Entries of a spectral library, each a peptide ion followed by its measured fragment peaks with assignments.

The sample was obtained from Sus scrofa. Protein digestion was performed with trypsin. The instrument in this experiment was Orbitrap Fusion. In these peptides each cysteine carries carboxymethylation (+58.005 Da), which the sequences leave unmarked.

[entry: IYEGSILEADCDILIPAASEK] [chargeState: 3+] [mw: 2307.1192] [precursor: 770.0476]
159.091|4.0
173.459|13.5
173.496|79.3
173.507|11.5
199.180|6.5
201.123|5.7 [internal SI]
249.161|5.1 [a2]
277.155|3.6 [b2]
301.660|8.0 [y6^2+]
353.217|3.4 [internal IPAA]
363.187|4.7 [y3]
434.224|6.3 [y4]
458.243|3.9
463.116|4.9 [internal ADCD]
473.248|5.3
504.252|3.8
505.261|4.6 [y5]
532.242|3.7 [b5-H2O]
544.283|6.2
592.158|6.3
602.315|100.0 [y6]
604.332|3.5
611.301|3.4
645.323|9.6 [b6-H2O]
649.610|3.3
655.375|3.8
655.889|3.5
660.727|3.3
663.334|10.2 [b6]
678.400|3.9
703.314|3.8
705.240|8.4
708.360|4.8
715.398|38.7 [y7]
720.373|3.4
754.832|4.6
758.410|5.4 [b7-H2O]
776.421|6.9 [b7]
777.452|5.0
793.384|3.5
797.374|4.0
815.366|4.3
828.482|34.5 [y8]
864.438|4.2
905.466|8.3 [b8]
922.438|4.8
941.555|4.4
958.460|3.9
963.435|3.7
966.503|5.4
976.481|5.3
1036.556|7.1
1052.529|4.3
1053.514|5.7
1056.599|5.5 [y10]
1091.515|5.6 [b10]
1149.496|3.7
1163.527|5.4
1181.538|6.4
1199.632|4.7
1280.620|4.1
1332.633|4.1 [y12]
1367.568|28.8 [b12]
1463.628|3.8
Chance of being right: 99%

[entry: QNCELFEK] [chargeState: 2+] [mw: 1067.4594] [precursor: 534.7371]
102.055|2.9 [immonium E]
120.081|6.7 [immonium F]
129.102|11.1 [y1-H2O]
130.086|12.3 [y1-NH3]
134.027|11.8
147.113|28.1 [y1]
181.061|7.4
198.087|6.1
199.071|5.3
209.056|5.3
225.098|4.9 [b2-H2O]
226.082|13.6 [b2-NH3]
240.134|4.9
243.109|4.0 [b2]
249.123|1.6 [internal FE-CO]
258.145|21.8 [y2-H2O]
261.160|1.9 [internal LF]
276.155|25.7 [y2]
277.118|4.3 [internal FE]
291.065|6.2 [internal CE]
295.104|2.4
342.076|5.9
359.103|6.5
370.072|2.2
387.098|11.8 [b3-NH3]
387.203|3.4
388.094|1.6
390.203|2.0 [internal ELF]
404.147|3.6 [internal CEL]
404.682|1.9 [y6-H2O^2+]
407.113|2.5
413.687|1.8 [y6^2+]
423.224|43.3 [y3]
424.147|8.9
425.114|1.8
435.098|1.7
453.108|5.0
471.119|6.7
499.114|13.3
515.157|6.0 [b4-H2O]
516.142|13.3 [b4-NH3]
516.728|2.4
517.222|8.5
518.206|2.0
518.299|1.8 [y4-H2O]
525.733|100.0 [parent-H2O^2+]
526.727|4.6
537.312|8.0
566.192|5.6
584.207|1.7
594.188|1.9
612.199|4.0
628.240|11.9 [b5-H2O]
629.231|7.6
647.341|6.4 [y5-H2O]
665.351|13.9 [y5]
747.312|2.1
775.308|7.6 [b6-H2O]
808.355|2.6 [y6-H2O]
826.364|24.0 [y6]
904.350|7.4 [b7-H2O]
923.378|1.8 [y7-NH3]
940.407|6.7 [y7]
951.374|2.6
Chance of being right: 99%

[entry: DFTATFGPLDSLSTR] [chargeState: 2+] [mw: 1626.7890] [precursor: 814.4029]
136.076|3.7
143.238|2.0
145.096|1.9
147.113|1.6
159.092|2.1
173.459|11.5
173.471|100.0
173.507|10.4
235.108|6.3 [a2]
256.130|3.3
263.103|3.0 [b2]
346.140|6.4 [b3-H2O]
355.071|4.2
364.150|3.5 [b3]
417.183|4.1 [b4-H2O]
481.345|2.2
481.432|3.4
500.216|2.3
518.218|4.4
536.237|3.7 [b5]
551.721|2.3
563.315|4.5 [y5]
647.287|3.1
888.480|16.9 [y8]
894.466|2.4
902.411|2.2
914.438|2.8
945.502|34.1 [y9]
1079.560|2.5
1092.571|21.1 [y10]
1193.616|15.9 [y11]
1264.653|3.7 [y12]
Chance of being right: 99%

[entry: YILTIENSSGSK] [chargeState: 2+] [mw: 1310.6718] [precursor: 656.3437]
120.081|2.0
129.102|5.3 [y1-H2O]
136.075|27.5 [immonium Y]
142.122|1.1
147.112|2.6 [y1]
173.458|2.8
187.143|5.6 [internal LT-CO]
199.181|1.8 [internal IL-CO]
215.139|6.8 [internal LT]
227.174|1.4 [internal IL]
234.144|1.4 [y2]
249.160|100.0 [a2]
276.168|1.2
277.154|47.9 [b2]
291.166|2.1 [y3]
310.212|4.1
360.191|2.5 [y4-H2O]
378.199|4.4 [y4]
390.239|5.8 [b3]
411.205|2.0 [y8^2+]
446.264|1.5
463.294|1.2 [a4]
465.231|6.6 [y5]
473.276|9.5 [b4-H2O]
491.286|4.3 [b4]
509.188|1.0
509.265|5.0 [y10-H2O^2+]
509.758|1.7 [y10-NH3^2+]
510.219|1.2
518.270|3.4 [y10^2+]
519.218|3.2
562.242|1.4 [y6-NH3]
565.809|1.3 [y11-H2O^2+]
569.745|1.5
574.267|1.2
579.273|14.1 [y6]
579.805|1.3
583.268|1.3
583.747|3.1
586.361|1.8 [b5-H2O]
592.750|19.6
614.315|1.8
647.335|3.8 [parent-H2O^2+]
647.794|19.4
648.284|3.5
675.775|1.3
690.306|4.5 [y7-H2O]
691.298|1.7
708.316|36.5 [y7]
803.397|1.4
821.399|36.4 [y8]
871.422|1.3
904.434|2.5 [y9-H2O]
905.422|2.6 [y9-NH3]
922.445|64.7 [y9]
932.425|2.6
982.489|1.4
999.477|1.1
1017.521|8.2 [y10-H2O]
1019.506|1.3
1035.530|90.1 [y10]
1037.407|1.5
1148.603|2.9
1184.492|3.1
Chance of being right: 99%

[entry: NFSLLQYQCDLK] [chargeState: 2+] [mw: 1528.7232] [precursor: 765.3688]
129.102|5.9 [y1-H2O]
130.065|4.8
130.086|5.3 [y1-NH3]
136.075|17.8 [immonium Y]
145.061|5.5
147.113|9.6 [y1]
173.129|5.1 [internal SL-CO]
173.460|13.9
173.469|80.2
173.506|13.8
175.086|4.8
175.119|4.8
201.124|4.8 [internal SL]
217.097|12.0
234.124|83.5 [a2]
242.150|7.5 [internal LQ]
245.093|11.9 [b2-NH3]
260.089|8.8
260.197|18.0 [y2]
262.119|64.3 [b2]
270.170|9.2
292.130|6.7 [internal QY]
330.183|9.5
331.141|63.8 [b3-H2O]
349.151|21.7 [b3]
358.177|4.9
442.276|14.6
444.225|26.8 [b4-H2O]
445.218|7.6
462.238|7.2 [b4]
480.929|4.7
530.300|5.1
536.240|20.5 [y4]
539.331|37.6
558.293|6.0 [b5-NH3]
568.163|4.9
575.318|7.2 [b5]
647.269|6.4 [y5-NH3]
664.296|15.2 [y5]
665.315|4.9
690.325|5.3
696.251|5.6
702.397|10.0
713.332|6.3
756.370|5.0 [parent-H2O^2+]
809.312|6.9
827.364|71.4 [y6]
842.476|6.7
899.948|8.0
904.455|5.6
905.456|5.9
906.435|6.4
937.407|14.4 [y7-H2O]
938.396|35.4 [y7-NH3]
955.421|58.7 [y7]
998.568|9.3
1033.478|9.0
1049.527|7.1
1068.503|100.0 [y8]
1124.993|5.6
1181.589|50.0 [y9]
1251.610|8.0
1268.622|96.3 [y10]
1268.944|6.3
Chance of being right: 99%